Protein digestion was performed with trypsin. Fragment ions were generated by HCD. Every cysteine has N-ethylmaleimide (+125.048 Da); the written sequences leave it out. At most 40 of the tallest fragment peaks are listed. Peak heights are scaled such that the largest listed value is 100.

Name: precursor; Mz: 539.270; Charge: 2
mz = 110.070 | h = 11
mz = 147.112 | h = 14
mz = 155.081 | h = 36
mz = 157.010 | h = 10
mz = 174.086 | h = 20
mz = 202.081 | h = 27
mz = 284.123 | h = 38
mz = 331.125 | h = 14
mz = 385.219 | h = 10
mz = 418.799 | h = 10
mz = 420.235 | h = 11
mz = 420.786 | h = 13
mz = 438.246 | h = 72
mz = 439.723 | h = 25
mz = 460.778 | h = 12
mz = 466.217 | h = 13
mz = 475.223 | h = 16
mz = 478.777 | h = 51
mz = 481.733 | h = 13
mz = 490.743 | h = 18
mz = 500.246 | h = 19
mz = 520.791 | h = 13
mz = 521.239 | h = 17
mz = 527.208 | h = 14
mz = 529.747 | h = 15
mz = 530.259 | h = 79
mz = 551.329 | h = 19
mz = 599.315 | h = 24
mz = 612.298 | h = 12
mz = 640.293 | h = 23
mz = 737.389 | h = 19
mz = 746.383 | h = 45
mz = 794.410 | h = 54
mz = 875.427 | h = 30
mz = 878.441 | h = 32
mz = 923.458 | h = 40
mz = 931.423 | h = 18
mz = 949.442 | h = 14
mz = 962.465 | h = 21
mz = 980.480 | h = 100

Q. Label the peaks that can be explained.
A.
Imm-H: 110.070
y1+: 147.112
b2+: 155.081
b3+: 284.123
y4-H2O+: 420.235
y4+: 438.246
b10++: 466.217
y10-H2O++: 481.733
y10++: 490.743
b6+: 527.208
parent-H2O++: 530.259
y5+: 551.329
a7+: 612.298
b7+: 640.293
y7+: 737.389
y8+: 794.410
y9+: 923.458
b10+: 931.423
y10-H2O+: 962.465
y10+: 980.480

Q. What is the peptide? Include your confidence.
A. PGEGGELPGHK (99%)

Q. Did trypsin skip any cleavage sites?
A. It has none.